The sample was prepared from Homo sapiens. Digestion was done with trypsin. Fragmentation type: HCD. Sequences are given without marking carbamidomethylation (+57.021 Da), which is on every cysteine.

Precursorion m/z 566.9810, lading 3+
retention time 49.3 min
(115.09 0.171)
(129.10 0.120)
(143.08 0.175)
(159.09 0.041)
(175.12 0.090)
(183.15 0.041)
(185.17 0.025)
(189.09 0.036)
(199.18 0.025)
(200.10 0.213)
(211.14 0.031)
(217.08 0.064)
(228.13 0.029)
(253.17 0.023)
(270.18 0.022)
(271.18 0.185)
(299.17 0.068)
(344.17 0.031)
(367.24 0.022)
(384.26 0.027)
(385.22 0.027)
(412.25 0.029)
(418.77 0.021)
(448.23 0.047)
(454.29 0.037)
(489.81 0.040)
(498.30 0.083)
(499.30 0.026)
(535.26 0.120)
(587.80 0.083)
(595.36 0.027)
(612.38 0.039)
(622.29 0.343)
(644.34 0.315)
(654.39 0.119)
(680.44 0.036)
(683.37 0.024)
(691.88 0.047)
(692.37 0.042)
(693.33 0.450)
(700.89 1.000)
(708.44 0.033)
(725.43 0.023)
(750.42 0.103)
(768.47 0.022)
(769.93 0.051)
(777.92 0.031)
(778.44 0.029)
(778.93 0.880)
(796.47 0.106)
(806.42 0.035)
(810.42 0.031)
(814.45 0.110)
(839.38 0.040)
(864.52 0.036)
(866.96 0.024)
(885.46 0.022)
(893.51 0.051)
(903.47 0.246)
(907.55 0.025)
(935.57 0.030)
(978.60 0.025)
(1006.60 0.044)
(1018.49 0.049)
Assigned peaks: y1 +R = 175.12, y3 +SW = 448.23, y4 +S = 535.26, y5 +S = 622.29, y6 +A = 693.33, y7 +L = 806.42, y8 +P = 903.47, y9 +D = 1018.49, y10++ +R = 587.80, y11++ +L = 644.34, y12++ +L = 700.89, y13++ +V = 750.42, y14++ +G = 778.93, y15++ +A = 814.45, b2 +AA = 143.08, b3 +G = 200.10, b4 +V = 299.17, b5 +L = 412.25, b8 +LRD = 796.47, b9 +P = 893.51, b10 +L = 1006.60, y2-NH3 = 344.17, y8-H2O = 885.46, y12-H2O++ = 691.88, y12-NH3++ = 692.37, y14-H2O++ = 769.93, a2 = 115.09, a4 = 271.18, a5 = 384.26, a8 = 768.47, a10 = 978.60, int(PL-CO) = 183.15, int(PL) = 211.14, int(AGV) = 228.13, int(GVL) = 270.18, int(LRD) = 385.22, int(LLRD) = 498.30, imm. W = 159.09
Interpretation: AAGVLLRDPLASSSWR
Estimated confidence: high
PTMs: none
Elemental formula: C75H123N23O22
Calculated mass: 1697.9213 Da
Precursor mass error: -0.1 ppm
Intensity explained: 85%
Protein's organism: Homo sapiens